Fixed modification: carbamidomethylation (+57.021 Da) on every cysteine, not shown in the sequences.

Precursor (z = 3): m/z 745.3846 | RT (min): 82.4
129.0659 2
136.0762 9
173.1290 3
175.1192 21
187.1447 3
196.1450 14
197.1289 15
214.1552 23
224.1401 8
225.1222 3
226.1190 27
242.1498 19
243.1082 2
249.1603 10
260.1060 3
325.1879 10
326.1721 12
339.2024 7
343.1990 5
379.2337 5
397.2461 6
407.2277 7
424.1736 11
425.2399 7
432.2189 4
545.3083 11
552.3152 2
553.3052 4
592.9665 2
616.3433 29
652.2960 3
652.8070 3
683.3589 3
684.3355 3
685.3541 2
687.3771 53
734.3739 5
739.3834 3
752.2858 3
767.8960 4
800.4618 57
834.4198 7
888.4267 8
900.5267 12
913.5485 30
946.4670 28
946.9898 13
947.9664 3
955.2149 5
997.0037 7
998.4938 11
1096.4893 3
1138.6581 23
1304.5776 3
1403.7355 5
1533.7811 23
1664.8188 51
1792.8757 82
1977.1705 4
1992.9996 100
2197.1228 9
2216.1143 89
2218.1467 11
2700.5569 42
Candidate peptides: no confident match
Observed mass: 2233.132 Da

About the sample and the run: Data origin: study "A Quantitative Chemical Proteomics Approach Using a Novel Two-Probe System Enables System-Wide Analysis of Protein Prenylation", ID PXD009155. The study's record names Homo sapiens and Mus musculus. Cleaved with trypsin. The instrument used was Q Exactive.